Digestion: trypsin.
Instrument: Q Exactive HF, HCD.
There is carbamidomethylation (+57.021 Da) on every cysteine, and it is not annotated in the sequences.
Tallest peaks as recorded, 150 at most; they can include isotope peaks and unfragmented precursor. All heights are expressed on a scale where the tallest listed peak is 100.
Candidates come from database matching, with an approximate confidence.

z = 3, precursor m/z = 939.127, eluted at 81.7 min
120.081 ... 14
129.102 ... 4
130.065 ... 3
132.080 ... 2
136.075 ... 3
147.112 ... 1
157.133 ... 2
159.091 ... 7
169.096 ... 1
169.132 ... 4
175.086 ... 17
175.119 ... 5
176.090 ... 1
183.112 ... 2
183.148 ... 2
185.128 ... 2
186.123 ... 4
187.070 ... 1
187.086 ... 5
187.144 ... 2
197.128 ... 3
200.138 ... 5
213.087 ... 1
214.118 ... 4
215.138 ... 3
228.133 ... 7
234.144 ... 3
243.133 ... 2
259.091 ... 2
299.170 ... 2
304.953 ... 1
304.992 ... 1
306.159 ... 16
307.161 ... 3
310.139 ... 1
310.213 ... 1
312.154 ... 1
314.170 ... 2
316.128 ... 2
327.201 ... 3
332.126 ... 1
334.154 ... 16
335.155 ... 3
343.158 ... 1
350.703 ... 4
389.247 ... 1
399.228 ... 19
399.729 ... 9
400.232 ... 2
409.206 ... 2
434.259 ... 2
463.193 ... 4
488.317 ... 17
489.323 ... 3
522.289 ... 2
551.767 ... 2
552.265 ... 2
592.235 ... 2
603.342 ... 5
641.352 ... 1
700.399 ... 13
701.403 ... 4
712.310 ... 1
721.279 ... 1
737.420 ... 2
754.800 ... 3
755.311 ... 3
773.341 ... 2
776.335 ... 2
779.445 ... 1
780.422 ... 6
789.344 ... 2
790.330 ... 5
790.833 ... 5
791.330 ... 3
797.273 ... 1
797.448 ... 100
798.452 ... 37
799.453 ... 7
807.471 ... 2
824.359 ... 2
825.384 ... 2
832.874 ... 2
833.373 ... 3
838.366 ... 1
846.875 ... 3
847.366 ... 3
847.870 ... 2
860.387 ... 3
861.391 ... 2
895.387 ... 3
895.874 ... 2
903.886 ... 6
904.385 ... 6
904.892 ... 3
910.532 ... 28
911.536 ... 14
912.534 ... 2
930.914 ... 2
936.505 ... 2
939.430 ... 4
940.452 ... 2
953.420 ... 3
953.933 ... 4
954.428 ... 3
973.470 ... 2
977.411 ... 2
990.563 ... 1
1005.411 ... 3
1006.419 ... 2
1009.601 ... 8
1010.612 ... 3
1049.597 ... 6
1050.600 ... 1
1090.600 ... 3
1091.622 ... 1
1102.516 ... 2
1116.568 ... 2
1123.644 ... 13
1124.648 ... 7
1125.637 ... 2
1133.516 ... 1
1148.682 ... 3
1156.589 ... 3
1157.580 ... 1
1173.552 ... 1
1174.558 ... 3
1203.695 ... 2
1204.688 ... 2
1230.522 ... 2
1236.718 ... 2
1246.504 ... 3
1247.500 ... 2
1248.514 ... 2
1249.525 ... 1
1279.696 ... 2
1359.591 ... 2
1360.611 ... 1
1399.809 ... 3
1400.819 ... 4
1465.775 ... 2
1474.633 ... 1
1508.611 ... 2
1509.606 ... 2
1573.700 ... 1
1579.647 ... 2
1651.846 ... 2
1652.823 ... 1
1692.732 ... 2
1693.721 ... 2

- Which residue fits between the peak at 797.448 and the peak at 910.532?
  The spacing of 113.084 matches leucine or isoleucine (L/I), whose residue mass is 113.084.

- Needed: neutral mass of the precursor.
  2814.359 Da = 3 × (m/z − 1.00728).

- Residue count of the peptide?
  Length: 23 residues.

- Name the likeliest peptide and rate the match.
  FWEEEFHKDMEALNVLPPDVLTR (secure, 99%)

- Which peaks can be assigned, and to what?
  175.119 y1+, 389.247 y3+, 488.317 y4+, 603.342 y5+, 700.399 y6+, 350.703 y6++, 797.448 y7+, 399.228 y7++, 910.532 y8+, 1009.601 y9+, 1123.644 y10+, 1236.718 y11+, 334.154 b2+, 463.193 b3+, 592.235 b4+, 721.279 b5+, 1005.411 b7+, 1133.516 b8+, 1248.514 b9+, 1508.611 b11+, 754.800 b11++, 1579.647 b12+, 790.330 b12++, 1692.732 b13+, 846.875 b13++, 903.886 b14++, 953.420 b15++, 186.123 y3-H2O++, 779.445 y7-H2O+, 780.422 y7-NH3+, 1230.522 b9-H2O+, 838.366 b13-NH3++, 895.387 b14-NH3++, 306.159 a2+, 977.411 a7+, 157.133 AL-CO internal, 185.128 AL internal, 187.144 LT-CO internal, 197.128 LT-H2O internal, 200.138 LN-CO internal, 213.087 PD internal, 214.118 NV internal, 215.138 LT internal, 228.133 LN internal, 259.091 EE internal, 299.170 ALN internal, 310.139 PPD internal, 310.213 VLP internal, 312.154 PDV internal, 314.170 EAL internal, 316.128 WE internal, 327.201 LNV internal, 332.126 MEA internal, 409.206 PPDV internal, 522.289 PPDVL internal, 120.081 imm(F), 159.091 imm(W), 307.161 a2+ 13C, 335.155 b2+ 13C, 399.729 y7++ 13C, 400.232 y7++ 13C2, 489.323 y4+ 13C, 701.403 y6+ 13C, 790.833 b12++ 13C, 791.330 b12++ 13C2, 798.452 y7+ 13C, 799.453 y7+ 13C2, 904.385 b14++ 13C, 904.892 b14++ 13C2, 911.536 y8+ 13C, 912.534 y8+ 13C2, 1006.419 b7+ 13C, 1010.612 y9+ 13C, 1124.648 y10+ 13C, 1249.525 b9+ 13C, 1509.606 b11+ 13C, 1693.721 b13+ 13C

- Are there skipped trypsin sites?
  1, C-terminal to K8.

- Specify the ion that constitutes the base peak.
  Assignment for m/z 797.448: y7+, i.e. the last 7 residues (PPDVLTR), charge 1+.

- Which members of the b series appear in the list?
  b2, b3, b4, b5, b7, b8, b9, b11, b12, b13, b14 and b15.